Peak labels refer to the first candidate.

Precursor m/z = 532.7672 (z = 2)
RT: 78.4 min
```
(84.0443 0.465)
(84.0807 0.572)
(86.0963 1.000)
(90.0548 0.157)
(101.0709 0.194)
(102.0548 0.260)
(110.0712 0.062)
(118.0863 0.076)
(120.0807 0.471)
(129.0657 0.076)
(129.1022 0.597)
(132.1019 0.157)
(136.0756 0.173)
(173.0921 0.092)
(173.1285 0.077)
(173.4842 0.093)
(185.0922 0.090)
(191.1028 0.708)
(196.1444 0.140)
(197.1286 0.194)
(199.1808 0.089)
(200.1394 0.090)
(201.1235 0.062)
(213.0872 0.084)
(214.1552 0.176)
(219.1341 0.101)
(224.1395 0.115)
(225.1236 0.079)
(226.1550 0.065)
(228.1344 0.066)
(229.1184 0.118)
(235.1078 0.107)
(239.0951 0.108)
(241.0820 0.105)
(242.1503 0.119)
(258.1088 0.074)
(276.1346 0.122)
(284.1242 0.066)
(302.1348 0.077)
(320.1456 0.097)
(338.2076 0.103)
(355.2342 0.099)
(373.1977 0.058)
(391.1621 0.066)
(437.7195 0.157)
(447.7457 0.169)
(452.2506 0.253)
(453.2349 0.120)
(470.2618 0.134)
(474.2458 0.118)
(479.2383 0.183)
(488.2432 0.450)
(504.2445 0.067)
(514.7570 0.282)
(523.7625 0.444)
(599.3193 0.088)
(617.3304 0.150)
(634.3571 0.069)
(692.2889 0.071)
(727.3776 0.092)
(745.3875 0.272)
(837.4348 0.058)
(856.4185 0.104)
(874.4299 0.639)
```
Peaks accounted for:
mz,ion
84.0443,imm(E-18)
86.0963,imm(L/I)
90.0548,y1
101.0709,a1
102.0548,imm(E)
120.0807,imm(F)
173.0921,y2-18
191.1028,y2
201.1235,int LD-28
214.1552,a2
224.1395,b2-18
225.1236,b2-17
229.1184,int LD
242.1503,b2
258.1088,int QE
276.1346,int FQ
302.1348,y3-18
320.1456,y3
338.2076,b3-17
355.2342,b3
391.1621,int DFQ
452.2506,b4-18
453.2349,b4-17
470.2618,b4
504.2445,int LDFQ
523.7625,prec-18^2
599.3193,b5-18
617.3304,b5
692.2889,y6-18
727.3776,b6-18
745.3875,b6
856.4185,b7-18
874.4299,b7
Sequences that fit:
- QLLDFQETA 99%
PTMs: none
Error: +1.2 ppm
Bonds covered: 7 of 8
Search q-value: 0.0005
Source protein: Exocyst complex component 7 (EXOC7, Q9UPT5)
Position in protein: 512-520
Precursor neutral mass: 1063.520 Da
Stretches of unproven order: Q1-L2

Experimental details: Sample species: Homo sapiens. The sample: run type: fraction series; strain: SK-N-MC expressing HLA-A*02:01; material: cells; health: Ewing sarcoma; treatment: interferon gamma; dose: 100 IU/mL; time: 24 h; extract: HLA class I peptides (bb7.2 immunoprecipitation); fraction: 1. Protease: none. Acquired on Orbitrap Fusion with HCD.